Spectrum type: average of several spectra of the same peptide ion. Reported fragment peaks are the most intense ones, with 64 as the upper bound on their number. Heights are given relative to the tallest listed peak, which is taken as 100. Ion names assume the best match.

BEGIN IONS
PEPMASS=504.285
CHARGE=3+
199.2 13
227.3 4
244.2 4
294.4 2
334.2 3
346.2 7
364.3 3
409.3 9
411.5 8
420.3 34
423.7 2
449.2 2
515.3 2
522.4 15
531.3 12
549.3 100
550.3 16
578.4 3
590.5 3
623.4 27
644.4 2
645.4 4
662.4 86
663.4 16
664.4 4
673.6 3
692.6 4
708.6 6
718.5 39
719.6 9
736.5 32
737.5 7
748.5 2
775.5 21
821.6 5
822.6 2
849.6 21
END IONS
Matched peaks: 420.3 [y3]; 549.3 [y4]; 662.4 [y5]; 775.5 [y6]; 409.3 [b4]; 522.4 [b5]; 623.4 [b6]; 736.5 [b7]; 849.6 [b8]; 531.3 [y4-H2O]; 644.4 [y5-H2O]; 645.4 [y5-NH3]; 244.2 [a3]; 718.5 [b7-H2O or y12-H2O++]; 550.3 [y4 iso1]; 663.4 [y5 iso1]; 737.5 [b7 iso1]
Peptide: GTLHLTILIENMR
Probability correct: 99%
Modified residues: none | Backbone bonds with an ion: 7 of 12 | Stretches of unproven order: G1-H4, N11-R13

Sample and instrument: Source organism: Zea mays. Fragmentation: HCD. The fragment scans are low resolution (about ±0.5 m/z).